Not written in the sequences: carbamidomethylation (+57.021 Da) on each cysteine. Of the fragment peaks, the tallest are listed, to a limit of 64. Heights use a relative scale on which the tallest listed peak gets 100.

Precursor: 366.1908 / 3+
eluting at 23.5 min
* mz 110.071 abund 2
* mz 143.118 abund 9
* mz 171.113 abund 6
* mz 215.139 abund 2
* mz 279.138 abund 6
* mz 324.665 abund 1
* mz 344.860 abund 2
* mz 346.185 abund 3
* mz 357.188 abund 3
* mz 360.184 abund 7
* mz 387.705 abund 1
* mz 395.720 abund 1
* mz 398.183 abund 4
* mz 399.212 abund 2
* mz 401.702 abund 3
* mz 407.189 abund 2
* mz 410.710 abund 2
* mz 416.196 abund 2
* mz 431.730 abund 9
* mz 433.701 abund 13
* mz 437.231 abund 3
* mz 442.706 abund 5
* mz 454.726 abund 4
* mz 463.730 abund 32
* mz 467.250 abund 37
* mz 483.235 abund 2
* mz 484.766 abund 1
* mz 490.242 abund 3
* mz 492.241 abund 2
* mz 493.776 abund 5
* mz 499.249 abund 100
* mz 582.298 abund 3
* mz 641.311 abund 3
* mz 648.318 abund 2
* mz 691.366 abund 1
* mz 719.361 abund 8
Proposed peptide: VAERPQHM(ox)L
Match confidence: 99%
Formula: C46H77N15O14S; Calculated monoisotopic mass: 1095.5495 Da; Intensity explained: 79%; Precursor neutral mass: 1095.551 Da; Order not fixed by the main ion series: P5-Q6
Fragment matches:
279.14: y2
416.20: y3
641.31: y5
399.21: y6 2+
463.73: y7 2+
499.25: y8 2+
171.11: b2
483.24: b8 2+
215.14: y2-CH4SO
431.73: y7-CH4SO 2+
454.73: y7-H2O 2+
467.25: y8-CH4SO 2+
490.24: y8-H2O 2+
143.12: a2
344.86: parent-CH4SO 3+
360.18: parent-H2O 3+
357.19: internal AER
110.07: imm. H

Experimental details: Species: Homo sapiens. Peptides were fragmented with HCD.